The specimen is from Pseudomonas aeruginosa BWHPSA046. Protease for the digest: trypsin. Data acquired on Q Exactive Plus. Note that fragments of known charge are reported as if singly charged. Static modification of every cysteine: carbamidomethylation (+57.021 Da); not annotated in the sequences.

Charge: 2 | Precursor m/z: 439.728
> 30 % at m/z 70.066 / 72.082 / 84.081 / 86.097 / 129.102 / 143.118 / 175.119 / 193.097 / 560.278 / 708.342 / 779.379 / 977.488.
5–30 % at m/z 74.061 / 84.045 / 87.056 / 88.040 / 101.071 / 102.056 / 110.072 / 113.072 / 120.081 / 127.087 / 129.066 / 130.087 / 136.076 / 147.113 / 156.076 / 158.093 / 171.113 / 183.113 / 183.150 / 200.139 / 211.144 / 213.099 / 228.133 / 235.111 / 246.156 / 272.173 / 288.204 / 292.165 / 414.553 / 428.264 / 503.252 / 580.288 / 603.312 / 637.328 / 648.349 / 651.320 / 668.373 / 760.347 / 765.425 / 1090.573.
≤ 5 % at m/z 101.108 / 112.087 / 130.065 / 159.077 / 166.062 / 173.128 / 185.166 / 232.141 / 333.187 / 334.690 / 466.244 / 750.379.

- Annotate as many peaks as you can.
  y1 +R = 175.119, y2 +A = 246.156, y4 +YG = 466.244, y5 +N = 580.288, y6 +A = 651.320, y7 +G = 708.342, y8 +A = 779.379, b2 +VA = 171.113, b3 +G = 228.133, y1-NH3 = 158.093, a2 = 143.118, a3 = 200.139, immonium V = 72.082, immonium N = 87.056, immonium R-NH3 = 112.087, immonium Y = 136.076

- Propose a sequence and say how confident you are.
  VAGANYGAR
Estimated confidence: very high

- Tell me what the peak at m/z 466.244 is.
  You are looking at y4 at m/z 466.244, which corresponds to the last 4 residues (YGAR), charge 1+.